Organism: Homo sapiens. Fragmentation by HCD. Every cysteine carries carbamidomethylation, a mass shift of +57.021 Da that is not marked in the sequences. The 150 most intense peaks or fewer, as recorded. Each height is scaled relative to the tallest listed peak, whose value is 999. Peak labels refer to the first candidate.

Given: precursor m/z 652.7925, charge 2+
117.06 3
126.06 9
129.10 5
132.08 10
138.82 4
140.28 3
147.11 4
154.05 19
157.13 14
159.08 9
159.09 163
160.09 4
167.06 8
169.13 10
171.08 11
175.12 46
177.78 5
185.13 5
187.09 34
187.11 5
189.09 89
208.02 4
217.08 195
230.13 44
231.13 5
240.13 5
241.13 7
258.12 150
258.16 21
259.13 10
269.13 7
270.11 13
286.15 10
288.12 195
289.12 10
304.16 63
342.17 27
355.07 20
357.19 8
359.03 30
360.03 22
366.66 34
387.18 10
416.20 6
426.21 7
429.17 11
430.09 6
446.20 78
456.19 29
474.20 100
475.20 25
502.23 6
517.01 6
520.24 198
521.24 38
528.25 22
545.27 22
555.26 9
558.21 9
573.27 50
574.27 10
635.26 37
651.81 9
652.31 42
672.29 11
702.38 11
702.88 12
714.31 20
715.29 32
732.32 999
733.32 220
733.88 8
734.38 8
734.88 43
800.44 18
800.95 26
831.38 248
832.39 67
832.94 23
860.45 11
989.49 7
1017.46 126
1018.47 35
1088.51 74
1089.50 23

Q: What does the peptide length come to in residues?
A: 11 amino acid residues.

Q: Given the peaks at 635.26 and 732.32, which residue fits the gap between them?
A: The step is 97.06; proline (P) has residue mass 97.05 and matches it.

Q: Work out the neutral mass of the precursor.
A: 1303.570 Da, calculated as (m/z − 1.00728) × 2.

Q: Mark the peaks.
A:
  175.12 y1
  304.16 y2
  520.24 y4
  635.26 y5
  732.32 y6
  366.66 y6++
  831.38 y7
  416.20 y7++
  1017.46 y8
  1088.51 y9
  217.08 b2
  288.12 b3
  474.20 b4
  573.27 b5
  286.15 y2-H2O
  502.23 y4-H2O
  714.31 y6-H2O
  715.29 y6-NH3
  270.11 b3-H2O
  456.19 b4-H2O
  555.26 b5-H2O
  189.09 a2
  446.20 a4
  545.27 a5
  230.13 int. AW-CO
  258.12 int. AW
  357.19 int. AWV
  159.09 W immonium
  160.09 W immonium iso1
  231.13 int. AW-CO iso1
  259.13 int. AW iso1
  289.12 b3 iso1
  475.20 b4 iso1
  521.24 y4 iso1
  574.27 b5 iso1
  733.32 y6 iso1
  832.39 y7 iso1
  1018.47 y8 iso1

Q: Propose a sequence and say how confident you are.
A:
1. SEAWVPDSEER (secure)

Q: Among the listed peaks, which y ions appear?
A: y1, y2, y4, y5, y6, y7, y8 and y9.

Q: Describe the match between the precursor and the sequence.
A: The calculated m/z comes out at 652.7913, for an error of +1.8 ppm.

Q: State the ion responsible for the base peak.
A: Peak m/z 732.32 -> y6: the last 6 residues (PDSEER), charge 1+.

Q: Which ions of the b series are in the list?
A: b2, b3, b4 and b5.